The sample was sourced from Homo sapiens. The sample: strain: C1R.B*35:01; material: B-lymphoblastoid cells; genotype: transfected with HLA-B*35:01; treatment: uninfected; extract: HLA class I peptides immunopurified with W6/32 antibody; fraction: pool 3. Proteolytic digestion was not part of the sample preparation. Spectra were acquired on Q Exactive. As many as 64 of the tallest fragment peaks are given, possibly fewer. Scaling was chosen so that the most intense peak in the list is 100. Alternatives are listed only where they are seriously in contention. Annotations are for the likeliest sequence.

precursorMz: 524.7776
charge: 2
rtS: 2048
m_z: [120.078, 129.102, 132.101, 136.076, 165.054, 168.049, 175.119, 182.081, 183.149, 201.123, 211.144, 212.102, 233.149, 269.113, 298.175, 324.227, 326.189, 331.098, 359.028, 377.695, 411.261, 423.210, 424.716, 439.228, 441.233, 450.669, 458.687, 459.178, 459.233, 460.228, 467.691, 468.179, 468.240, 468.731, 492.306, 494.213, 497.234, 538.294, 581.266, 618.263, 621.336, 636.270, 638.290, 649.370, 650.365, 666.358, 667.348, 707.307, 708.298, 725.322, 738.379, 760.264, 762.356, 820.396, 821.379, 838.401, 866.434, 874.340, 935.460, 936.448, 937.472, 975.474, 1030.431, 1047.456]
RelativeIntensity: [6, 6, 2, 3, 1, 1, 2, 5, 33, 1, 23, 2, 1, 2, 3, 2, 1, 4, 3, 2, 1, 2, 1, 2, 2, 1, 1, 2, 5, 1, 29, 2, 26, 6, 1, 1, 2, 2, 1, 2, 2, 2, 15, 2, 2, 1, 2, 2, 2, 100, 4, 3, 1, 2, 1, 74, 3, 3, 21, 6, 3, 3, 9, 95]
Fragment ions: y1 = 182.081 | y4 = 581.266 | y5 = 638.290 | y6 = 725.322 | y7 = 838.401 | y8 = 935.460 | y8++ = 468.240 | b2 = 211.144 | b3 = 324.227 | b4 = 411.261 | y6-H2O = 707.307 | y6-NH3 = 708.298 | y7-H2O = 820.396 | y7-NH3 = 821.379 | y8-H2O++ = 459.233 | a2 = 183.149 | internal LS = 201.123 | internal PLS = 298.175 | imm(Y) = 136.076
Plausible peptides:
1) LPLSGNREY - confident
Chemical formula: C46H73N13O15 | Calculated mass: 1047.5349 Da | Precursor error: +5.5 ppm | Explained intensity: 58% | Cleavages seen: 6 of 8 | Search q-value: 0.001 | Order not shown by the fragments: N6-E8